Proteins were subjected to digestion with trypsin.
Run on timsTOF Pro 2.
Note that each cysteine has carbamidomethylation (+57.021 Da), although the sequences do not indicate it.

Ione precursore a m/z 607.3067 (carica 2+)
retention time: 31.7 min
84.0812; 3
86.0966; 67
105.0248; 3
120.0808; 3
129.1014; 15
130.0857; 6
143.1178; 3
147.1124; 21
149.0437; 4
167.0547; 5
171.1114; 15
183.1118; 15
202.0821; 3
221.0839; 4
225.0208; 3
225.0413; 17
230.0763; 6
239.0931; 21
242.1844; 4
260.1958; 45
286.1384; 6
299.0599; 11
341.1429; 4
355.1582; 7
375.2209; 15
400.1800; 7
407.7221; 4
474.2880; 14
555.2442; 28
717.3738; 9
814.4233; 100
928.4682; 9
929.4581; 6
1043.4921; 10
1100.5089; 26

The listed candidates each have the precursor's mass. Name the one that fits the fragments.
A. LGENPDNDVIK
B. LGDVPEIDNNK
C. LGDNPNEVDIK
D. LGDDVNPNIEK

Select C (LGDNPNEVDIK). Count the b and y ions that match: 6 for A, 6 for B, 13 for C and 6 for D.

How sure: 99%
Marked peaks: 147.1124 y1, 260.1958 y2, 375.2209 y3, 474.2880 y4, 717.3738 y6, 814.4233 y7, 407.7221 y7^2+, 928.4682 y8, 1043.4921 y9, 1100.5089 y10, 171.1114 b2, 286.1384 b3, 400.1800 b4, 129.1014 y1-H2O, 130.0857 y1-NH3, 242.1844 y2-H2O, 143.1178 a2, 202.0821 internal DN-CO, 230.0763 internal DN, 341.1429 internal PNE, 84.0812 immonium K-NH3, 86.0966 immonium L/I